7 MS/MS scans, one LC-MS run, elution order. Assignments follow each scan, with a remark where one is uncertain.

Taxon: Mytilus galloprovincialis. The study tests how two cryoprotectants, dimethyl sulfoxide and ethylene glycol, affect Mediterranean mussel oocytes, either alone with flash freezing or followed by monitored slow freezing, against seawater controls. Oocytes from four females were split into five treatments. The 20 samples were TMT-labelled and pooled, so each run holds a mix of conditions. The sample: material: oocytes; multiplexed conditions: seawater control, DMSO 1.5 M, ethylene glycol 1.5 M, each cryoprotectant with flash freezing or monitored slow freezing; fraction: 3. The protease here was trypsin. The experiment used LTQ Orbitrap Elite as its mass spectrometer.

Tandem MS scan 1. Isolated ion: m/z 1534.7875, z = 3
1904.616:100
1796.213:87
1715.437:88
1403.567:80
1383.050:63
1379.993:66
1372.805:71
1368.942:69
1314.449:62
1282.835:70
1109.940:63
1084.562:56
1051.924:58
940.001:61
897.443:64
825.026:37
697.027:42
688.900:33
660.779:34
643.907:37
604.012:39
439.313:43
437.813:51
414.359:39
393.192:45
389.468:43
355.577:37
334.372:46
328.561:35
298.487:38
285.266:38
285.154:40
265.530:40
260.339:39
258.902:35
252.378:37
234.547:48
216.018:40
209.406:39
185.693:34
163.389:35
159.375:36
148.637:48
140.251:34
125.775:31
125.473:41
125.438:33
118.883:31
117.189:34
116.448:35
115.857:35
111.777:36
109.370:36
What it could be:
#1 [TMT6plex]-HTIAANFSTVTQLN[Deamidated]DSHTQMIVHWAGLGSDVIIALSRDPR | 25%
#2 [TMT6plex]-HTIAAN[Deamidated]FSTVTQLNDSHTQMIVHWAGLGSDVIIALSRDPR | 10%
#3 [TMT6plex]-HTIAANFSTVTQLNDSHTQMIVHWAGLGSDVIIALSRDPR at M+1 | 10%
#4 [TMT6plex]-VNTNK[TMT6plex]SINSSLLTIYSVQYTDELNYAC[Carbamidomethyl]HATNVLQNR | 10%
Peak labels (top candidate): nothing assigned

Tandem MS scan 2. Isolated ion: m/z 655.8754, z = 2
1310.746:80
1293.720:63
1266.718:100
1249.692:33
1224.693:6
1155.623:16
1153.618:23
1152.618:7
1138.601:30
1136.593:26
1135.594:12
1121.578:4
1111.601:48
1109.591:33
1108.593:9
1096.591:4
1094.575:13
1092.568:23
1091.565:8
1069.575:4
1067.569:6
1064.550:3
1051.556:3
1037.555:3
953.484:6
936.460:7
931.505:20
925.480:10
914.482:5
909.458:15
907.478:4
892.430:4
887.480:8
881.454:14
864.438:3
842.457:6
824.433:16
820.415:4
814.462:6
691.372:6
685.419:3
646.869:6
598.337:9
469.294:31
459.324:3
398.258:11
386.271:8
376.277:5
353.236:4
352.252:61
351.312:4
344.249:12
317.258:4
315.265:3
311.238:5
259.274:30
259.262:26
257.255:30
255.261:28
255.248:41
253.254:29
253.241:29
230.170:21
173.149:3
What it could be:
#1 [TMT6plex]-RTPEEAK[TMT6plex] with a sodium ion in place of a proton (+21.982 Da); the site is not settled | 40%
Peak labels:
1310.746:80 (prec)
1293.720:63 (?)
1266.718:100 (?)
1249.692:33 (?)
1224.693:6 (?)
1155.623:16 (?)
1153.618:23 (?)
1152.618:7 (?)
1138.601:30 (?)
1136.593:26 (?)
1135.594:12 (?)
1121.578:4 (?)
1111.601:48 (?)
1109.591:33 (?)
1108.593:9 (?)
1096.591:4 (?)
1094.575:13 (?)
1092.568:23 (?)
1091.565:8 (?)
1069.575:4 (?)
1067.569:6 (?)
1064.550:3 (?)
1051.556:3 (?)
1037.555:3 (?)
953.484:6 (?)
936.460:7 (?)
931.505:20 (?)
925.480:10 (y6)
914.482:5 (?)
909.458:15 (?)
907.478:4 (y6-H2O)
892.430:4 (?)
887.480:8 (?)
881.454:14 (?)
864.438:3 (b5)
842.457:6 (?)
824.433:16 (y5)
820.415:4 (?)
814.462:6 (?)
691.372:6 (?)
685.419:3 (?)
646.869:6 (prec-H2O 2+)
598.337:9 (y3)
469.294:31 (?)
459.324:3 (a2)
398.258:11 (?)
386.271:8 (b1)
376.277:5 (y1)
353.236:4 (?)
352.252:61 (?)
351.312:4 (?)
344.249:12 (?)
317.258:4 (?)
315.265:3 (?)
311.238:5 (?)
259.274:30 (?)
259.262:26 (?)
257.255:30 (?)
255.261:28 (?)
255.248:41 (?)
253.254:29 (?)
253.241:29 (?)
230.170:21 (intact tag)
173.149:3 (?)

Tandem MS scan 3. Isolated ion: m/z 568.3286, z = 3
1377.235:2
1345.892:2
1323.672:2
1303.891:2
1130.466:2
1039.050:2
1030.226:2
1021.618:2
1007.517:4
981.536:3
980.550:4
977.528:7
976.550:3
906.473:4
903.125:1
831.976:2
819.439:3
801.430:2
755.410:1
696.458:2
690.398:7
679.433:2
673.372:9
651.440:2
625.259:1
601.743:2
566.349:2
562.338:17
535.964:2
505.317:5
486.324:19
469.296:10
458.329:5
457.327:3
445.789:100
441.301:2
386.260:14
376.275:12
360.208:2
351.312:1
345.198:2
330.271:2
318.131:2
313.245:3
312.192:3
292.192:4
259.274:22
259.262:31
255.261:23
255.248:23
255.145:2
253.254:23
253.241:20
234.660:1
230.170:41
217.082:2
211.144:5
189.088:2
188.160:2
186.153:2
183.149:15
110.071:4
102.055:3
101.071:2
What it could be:
#1 QK[TMT6plex]PITSEQGEK[TMT6plex] | 99%
Theoretical neutral mass: 1701.9667 Da | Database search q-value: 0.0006
Peak labels:
1377.235:2 (?)
1345.892:2 (?)
1323.672:2 (?)
1303.891:2 (?)
1130.466:2 (?)
1039.050:2 (?)
1030.226:2 (?)
1021.618:2 (?)
1007.517:4 (y7)
981.536:3 (?)
980.550:4 (?)
977.528:7 (?)
976.550:3 (?)
906.473:4 (y6)
903.125:1 (?)
831.976:2 (?)
819.439:3 (y5)
801.430:2 (y5-H2O)
755.410:1 (?)
696.458:2 (b4)
690.398:7 (y4)
679.433:2 (b4-NH3)
673.372:9 (y4-NH3)
651.440:2 (?)
625.259:1 (?)
601.743:2 (?)
566.349:2 (b3-NH3)
562.338:17 (y3)
535.964:2 (?)
505.317:5 (y2)
486.324:19 (b2)
469.296:10 (b2-NH3)
458.329:5 (a2)
457.327:3 (?)
445.789:100 (?)
441.301:2 (?)
386.260:14 (?)
376.275:12 (y1)
360.208:2 (?)
351.312:1 (?)
345.198:2 (?)
330.271:2 (?)
318.131:2 (int. TSE)
313.245:3 (?)
312.192:3 (int. PIT)
292.192:4 (b3 2+)
259.274:22 (?)
259.262:31 (?)
255.261:23 (?)
255.248:23 (?)
255.145:2 (?)
253.254:23 (?)
253.241:20 (?)
234.660:1 (b2-H2O 2+)
230.170:41 (intact tag)
217.082:2 (?)
211.144:5 (?)
189.088:2 (?)
188.160:2 (?)
186.153:2 (?)
183.149:15 (?)
110.071:4 (?)
102.055:3 (E immonium)
101.071:2 (a1)

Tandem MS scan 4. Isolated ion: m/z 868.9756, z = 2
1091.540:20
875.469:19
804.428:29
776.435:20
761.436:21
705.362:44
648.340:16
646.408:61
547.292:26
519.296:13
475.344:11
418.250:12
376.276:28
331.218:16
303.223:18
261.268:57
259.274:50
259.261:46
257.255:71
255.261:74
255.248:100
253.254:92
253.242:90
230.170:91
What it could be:
#1 [TMT6plex]-TSETGVATN[Deamidated]GNVK[TMT6plex] | 90%
Theoretical neutral mass: 1735.9358 Da
Peak labels:
1091.540:20 (b9)
875.469:19 (b7)
804.428:29 (b6)
776.435:20 (a6)
761.436:21 (y5)
705.362:44 (b5)
648.340:16 (b4)
646.408:61 (y4)
547.292:26 (b3)
519.296:13 (a3)
475.344:11 (y2)
418.250:12 (b2)
376.276:28 (y1)
331.218:16 (b1)
303.223:18 (a1)
261.268:57 (?)
259.274:50 (?)
259.261:46 (?)
257.255:71 (?)
255.261:74 (?)
255.248:100 (?)
253.254:92 (?)
253.242:90 (?)
230.170:91 (intact tag)

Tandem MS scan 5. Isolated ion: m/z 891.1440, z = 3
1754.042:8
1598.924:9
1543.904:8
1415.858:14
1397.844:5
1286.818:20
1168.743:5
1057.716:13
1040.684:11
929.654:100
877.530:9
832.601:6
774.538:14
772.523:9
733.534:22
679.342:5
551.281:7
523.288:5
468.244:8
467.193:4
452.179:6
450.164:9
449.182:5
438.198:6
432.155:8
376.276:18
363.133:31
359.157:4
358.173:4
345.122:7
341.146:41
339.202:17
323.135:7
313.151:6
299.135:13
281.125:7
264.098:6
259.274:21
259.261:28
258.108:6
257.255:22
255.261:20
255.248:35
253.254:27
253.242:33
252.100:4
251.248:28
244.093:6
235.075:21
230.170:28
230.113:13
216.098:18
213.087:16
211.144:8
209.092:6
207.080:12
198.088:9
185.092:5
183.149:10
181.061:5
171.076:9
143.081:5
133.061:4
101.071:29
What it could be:
#1 M[Oxidation]SQSQPDQPLQETQQPVK[TMT6plex]K[TMT6plex] | 99%
Theoretical neutral mass: 2670.4053 Da | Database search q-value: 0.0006
Peak labels:
1754.042:8 (y11)
1598.924:9 (?)
1543.904:8 (?)
1415.858:14 (y8)
1397.844:5 (y8-H2O)
1286.818:20 (y7)
1168.743:5 (y6-NH3)
1057.716:13 (y5)
1040.684:11 (y5-NH3)
929.654:100 (y4)
877.530:9 (y11 2+)
832.601:6 (y3)
774.538:14 (?)
772.523:9 (?)
733.534:22 (y2)
679.342:5 (int. PDQPLQ)
551.281:7 (int. PDQPL)
523.288:5 (?)
468.244:8 (int. PLQE)
467.193:4 (?)
452.179:6 (?)
450.164:9 (b4)
449.182:5 (?)
438.198:6 (int. PDQP)
432.155:8 (b4-H2O)
376.276:18 (y1)
363.133:31 (b3)
359.157:4 (int. QET)
358.173:4 (int. TQQ)
345.122:7 (b3-H2O)
341.146:41 (int. QPD)
339.202:17 (int. QPL)
323.135:7 (?)
313.151:6 (int. SQP)
299.135:13 (b3-CH4SO)
281.125:7 (?)
264.098:6 (?)
259.274:21 (?)
259.261:28 (?)
258.108:6 (?)
257.255:22 (?)
255.261:20 (?)
255.248:35 (?)
253.254:27 (?)
253.242:33 (?)
252.100:4 (?)
251.248:28 (?)
244.093:6 (?)
235.075:21 (b2)
230.170:28 (intact tag)
230.113:13 (?)
216.098:18 (?)
213.087:16 (?)
211.144:8 (?)
209.092:6 (?)
207.080:12 (a2)
198.088:9 (?)
185.092:5 (?)
183.149:10 (?)
181.061:5 (?)
171.076:9 (b2-CH4SO)
143.081:5 (?)
133.061:4 (?)
101.071:29 (Q immonium)

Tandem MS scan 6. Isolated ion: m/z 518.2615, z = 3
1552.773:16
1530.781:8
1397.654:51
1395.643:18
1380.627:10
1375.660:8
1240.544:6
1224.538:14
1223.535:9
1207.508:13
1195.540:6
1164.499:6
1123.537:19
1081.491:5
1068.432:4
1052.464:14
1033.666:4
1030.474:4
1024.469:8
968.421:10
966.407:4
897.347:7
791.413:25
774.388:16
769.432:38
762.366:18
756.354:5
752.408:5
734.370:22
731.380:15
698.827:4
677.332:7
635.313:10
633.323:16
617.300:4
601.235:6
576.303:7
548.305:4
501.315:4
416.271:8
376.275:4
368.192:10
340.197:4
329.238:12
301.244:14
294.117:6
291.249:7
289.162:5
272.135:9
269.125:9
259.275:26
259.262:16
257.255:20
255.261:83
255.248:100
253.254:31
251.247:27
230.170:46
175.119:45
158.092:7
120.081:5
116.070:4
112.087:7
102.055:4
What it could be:
#1 [TMT6plex]-VSC[Carbamidomethyl]GEPGNVINR plus a sodium ion in place of a proton (+21.982 Da), site not determined | 90%
Peak labels:
1552.773:16 (prec)
1530.781:8 (?)
1397.654:51 (?)
1395.643:18 (?)
1380.627:10 (?)
1375.660:8 (?)
1240.544:6 (?)
1224.538:14 (y11)
1223.535:9 (?)
1207.508:13 (y11-NH3)
1195.540:6 (?)
1164.499:6 (?)
1123.537:19 (?)
1081.491:5 (?)
1068.432:4 (?)
1052.464:14 (b8)
1033.666:4 (?)
1030.474:4 (?)
1024.469:8 (a8)
968.421:10 (?)
966.407:4 (?)
897.347:7 (?)
791.413:25 (?)
774.388:16 (?)
769.432:38 (y7)
762.366:18 (?)
756.354:5 (?)
752.408:5 (y7-NH3)
734.370:22 (?)
731.380:15 (?)
698.827:4 (?)
677.332:7 (?)
635.313:10 (?)
633.323:16 (b4)
617.300:4 (?)
601.235:6 (?)
576.303:7 (b3)
548.305:4 (a3)
501.315:4 (y4)
416.271:8 (b2)
376.275:4 (?)
368.192:10 (int. PGNV)
340.197:4 (?)
329.238:12 (b1)
301.244:14 (a1)
294.117:6 (?)
291.249:7 (?)
289.162:5 (y2)
272.135:9 (y2-NH3)
269.125:9 (int. PGN)
259.275:26 (?)
259.262:16 (?)
257.255:20 (?)
255.261:83 (?)
255.248:100 (?)
253.254:31 (?)
251.247:27 (?)
230.170:46 (intact tag)
175.119:45 (y1)
158.092:7 (y1-NH3)
120.081:5 (?)
116.070:4 (?)
112.087:7 (R-NH3 immonium)
102.055:4 (?)

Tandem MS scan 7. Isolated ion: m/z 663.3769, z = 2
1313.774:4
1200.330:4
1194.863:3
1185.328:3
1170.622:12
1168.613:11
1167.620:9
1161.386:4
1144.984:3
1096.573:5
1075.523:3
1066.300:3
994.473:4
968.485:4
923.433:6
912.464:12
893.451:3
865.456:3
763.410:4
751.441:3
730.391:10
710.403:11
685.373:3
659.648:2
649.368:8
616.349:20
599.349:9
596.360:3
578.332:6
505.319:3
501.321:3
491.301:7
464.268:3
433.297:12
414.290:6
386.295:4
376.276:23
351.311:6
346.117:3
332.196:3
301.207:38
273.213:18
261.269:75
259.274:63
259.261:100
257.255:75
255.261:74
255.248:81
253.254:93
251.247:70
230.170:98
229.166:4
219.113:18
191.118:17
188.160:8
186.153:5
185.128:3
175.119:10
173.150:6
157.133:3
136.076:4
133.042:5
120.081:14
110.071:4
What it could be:
#1 [TMT6plex]-AISDNYGK[TMT6plex] | 90%
Theoretical neutral mass: 1324.7393 Da | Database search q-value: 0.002
Peak labels:
1313.774:4 (?)
1200.330:4 (?)
1194.863:3 (?)
1185.328:3 (?)
1170.622:12 (?)
1168.613:11 (?)
1167.620:9 (?)
1161.386:4 (?)
1144.984:3 (?)
1096.573:5 (?)
1075.523:3 (?)
1066.300:3 (?)
994.473:4 (?)
968.485:4 (?)
923.433:6 (?)
912.464:12 (y6)
893.451:3 (b6)
865.456:3 (a6)
763.410:4 (?)
751.441:3 (?)
730.391:10 (b5)
710.403:11 (y4)
685.373:3 (?)
659.648:2 (?)
649.368:8 (?)
616.349:20 (b4)
599.349:9 (?)
596.360:3 (y3)
578.332:6 (?)
505.319:3 (?)
501.321:3 (b3)
491.301:7 (?)
464.268:3 (?)
433.297:12 (y2)
414.290:6 (b2)
386.295:4 (a2)
376.276:23 (y1)
351.311:6 (?)
346.117:3 (?)
332.196:3 (?)
301.207:38 (b1)
273.213:18 (a1)
261.269:75 (?)
259.274:63 (?)
259.261:100 (?)
257.255:75 (?)
255.261:74 (?)
255.248:81 (?)
253.254:93 (?)
251.247:70 (?)
230.170:98 (intact tag)
229.166:4 (?)
219.113:18 (?)
191.118:17 (?)
188.160:8 (?)
186.153:5 (?)
185.128:3 (?)
175.119:10 (?)
173.150:6 (?)
157.133:3 (?)
136.076:4 (Y immonium)
133.042:5 (?)
120.081:14 (?)
110.071:4 (?)